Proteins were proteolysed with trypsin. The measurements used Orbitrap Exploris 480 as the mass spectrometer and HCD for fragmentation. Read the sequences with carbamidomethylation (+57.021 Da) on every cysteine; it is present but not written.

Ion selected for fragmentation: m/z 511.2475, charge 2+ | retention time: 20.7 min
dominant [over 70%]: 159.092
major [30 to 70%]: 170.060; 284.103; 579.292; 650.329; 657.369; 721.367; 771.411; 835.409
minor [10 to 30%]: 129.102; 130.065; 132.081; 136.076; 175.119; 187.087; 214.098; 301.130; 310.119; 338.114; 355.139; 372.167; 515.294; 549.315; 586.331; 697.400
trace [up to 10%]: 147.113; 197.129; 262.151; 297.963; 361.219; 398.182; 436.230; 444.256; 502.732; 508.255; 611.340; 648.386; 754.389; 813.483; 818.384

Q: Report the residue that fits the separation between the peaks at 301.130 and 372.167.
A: The peaks are 71.037 apart, matching alanine (A) with residue mass 71.037.

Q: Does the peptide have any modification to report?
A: Yes. Mods: oxidation on M6.

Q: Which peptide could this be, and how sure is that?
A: WNAAAM(ox)VSR, very high, 99%

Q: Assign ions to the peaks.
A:
| m/z | ion |
|---|---|
| 159.092 | imm(W) |
| 175.119 | y1 |
| 262.151 | y2 |
| 284.103 | b2-NH3 |
| 301.130 | b2 |
| 355.139 | b3-NH3 |
| 361.219 | y3 |
| 372.167 | b3 |
| 444.256 | y4-CH4SO |
| 502.732 | precursor-NH3(2+) |
| 508.255 | y4 |
| 515.294 | y5-CH4SO |
| 579.292 | y5 |
| 586.331 | y6-CH4SO |
| 650.329 | y6 |
| 657.369 | y7-CH4SO |
| 721.367 | y7 |
| 771.411 | y8-CH4SO |
| 818.384 | y8-NH3 |
| 835.409 | y8 |

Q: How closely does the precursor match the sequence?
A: The theoretical value, m/z 511.2478, yields a relative error of -0.6 ppm.

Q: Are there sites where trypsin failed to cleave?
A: No, none.

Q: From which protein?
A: Pyruvate dehydrogenase E1 component (aceE, A0AB37X8C8, Streptomyces albidoflavus), residues 100 to 108.

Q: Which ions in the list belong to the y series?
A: y1, y2, y3, y4, y5, y6, y7 and y8.